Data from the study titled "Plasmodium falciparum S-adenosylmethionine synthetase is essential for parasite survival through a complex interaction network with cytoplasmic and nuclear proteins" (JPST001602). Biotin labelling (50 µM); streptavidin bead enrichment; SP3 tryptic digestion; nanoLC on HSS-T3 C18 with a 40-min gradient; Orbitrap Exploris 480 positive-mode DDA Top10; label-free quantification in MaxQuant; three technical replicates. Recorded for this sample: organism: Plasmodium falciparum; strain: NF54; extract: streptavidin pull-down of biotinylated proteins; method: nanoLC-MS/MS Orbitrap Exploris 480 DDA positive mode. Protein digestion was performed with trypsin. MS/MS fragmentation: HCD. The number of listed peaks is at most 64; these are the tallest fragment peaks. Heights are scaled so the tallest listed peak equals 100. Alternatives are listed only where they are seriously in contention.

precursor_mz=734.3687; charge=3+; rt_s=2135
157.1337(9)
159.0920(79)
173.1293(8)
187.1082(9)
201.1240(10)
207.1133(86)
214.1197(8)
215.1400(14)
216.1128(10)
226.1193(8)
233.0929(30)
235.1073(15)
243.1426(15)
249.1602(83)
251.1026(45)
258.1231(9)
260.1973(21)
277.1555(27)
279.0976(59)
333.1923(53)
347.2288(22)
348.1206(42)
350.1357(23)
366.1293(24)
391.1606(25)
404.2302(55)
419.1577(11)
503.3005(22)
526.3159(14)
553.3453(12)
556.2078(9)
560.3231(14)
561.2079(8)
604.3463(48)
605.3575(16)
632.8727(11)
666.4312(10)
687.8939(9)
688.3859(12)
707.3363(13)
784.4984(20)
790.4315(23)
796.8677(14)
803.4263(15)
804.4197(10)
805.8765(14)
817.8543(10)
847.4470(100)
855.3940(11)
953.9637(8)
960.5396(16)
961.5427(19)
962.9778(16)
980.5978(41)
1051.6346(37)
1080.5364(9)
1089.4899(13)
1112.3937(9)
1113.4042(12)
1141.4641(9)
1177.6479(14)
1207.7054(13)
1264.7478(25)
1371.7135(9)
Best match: YLFNEYGHTEYPNLISLK (confidence 90%)
Chemical formula: C104H149N23O30 | Monoisotopic mass: 2200.0841 Da | Matched intensity: 14% | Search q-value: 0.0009 | Residues the ladder does not order: Y1-L2, F3-H8, T9-Y11, P12-I15, L17-K18
Assignments: 260.1973 is y2; 347.2288 is y3; 784.4984 is y7; 1177.6479 is y10; 962.9778 is y16++; 277.1555 is b2; 953.9637 is y16-H2O++; 249.1602 is a2
Apparently also in the isolation window: SFDVNKPGEDIETLQGGVAGGSILHGVLK (4+, m/z 735.14): 235.1073 is b2; 350.1357 is b3; 553.3453 is y5; 666.4312 is y6; 1051.6346 is y11; 1089.4899 is b10; 1264.7478 is y14